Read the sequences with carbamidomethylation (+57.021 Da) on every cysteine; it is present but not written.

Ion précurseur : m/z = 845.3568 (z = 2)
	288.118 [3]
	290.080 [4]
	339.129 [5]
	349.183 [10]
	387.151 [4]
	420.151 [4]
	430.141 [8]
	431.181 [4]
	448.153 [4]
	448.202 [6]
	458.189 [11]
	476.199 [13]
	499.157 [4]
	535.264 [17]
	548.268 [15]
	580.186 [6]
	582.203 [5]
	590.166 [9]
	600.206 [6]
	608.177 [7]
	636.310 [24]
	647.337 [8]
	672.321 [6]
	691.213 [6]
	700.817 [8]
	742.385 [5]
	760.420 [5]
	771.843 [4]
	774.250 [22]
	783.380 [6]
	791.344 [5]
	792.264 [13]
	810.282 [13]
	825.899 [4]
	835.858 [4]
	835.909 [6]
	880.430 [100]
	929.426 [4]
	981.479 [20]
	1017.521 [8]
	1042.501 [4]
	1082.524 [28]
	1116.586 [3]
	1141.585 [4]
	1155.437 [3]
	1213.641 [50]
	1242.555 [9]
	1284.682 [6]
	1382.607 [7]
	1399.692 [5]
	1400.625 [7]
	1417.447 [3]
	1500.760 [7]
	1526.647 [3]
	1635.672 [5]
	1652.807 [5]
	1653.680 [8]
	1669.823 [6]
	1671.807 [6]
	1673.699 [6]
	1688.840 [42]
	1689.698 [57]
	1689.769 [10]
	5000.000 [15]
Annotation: 290.080 -> b2 | 349.183 -> y3 | 420.151 -> a4 | 430.141 -> b4-H2O | 448.153 -> b4 | 535.264 -> y4 | 580.186 -> a5 | 590.166 -> b5-H2O | 608.177 -> b5 | 636.310 -> y5 | 691.213 -> b6-H2O | 700.817 -> y12^2 | 783.380 -> y6 | 792.264 -> b7-H2O | 810.282 -> b7 | 880.430 -> y7 | 981.479 -> y8 | 1082.524 -> y9 | 1155.437 -> b10 | 1242.555 -> y10 | 1382.607 -> y12-H2O | 1400.625 -> y12 | 1689.698 -> precursor
Proposed peptide: ECTGCTTPFTWSSR
Confidence: confident
Modified residues: only the fixed ones | Calculated monoisotopic mass: 1688.6923 Da | Mass error: +4.0 ppm | Explained intensity: 52% | Bonds covered: 9 of 13 | Measured neutral mass: 1688.699 Da

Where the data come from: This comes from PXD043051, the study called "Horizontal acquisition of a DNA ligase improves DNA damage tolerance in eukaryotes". The sample originates from Adineta vaga. Digestion of the proteins employed trypsin. Measured on timsTOF Pro.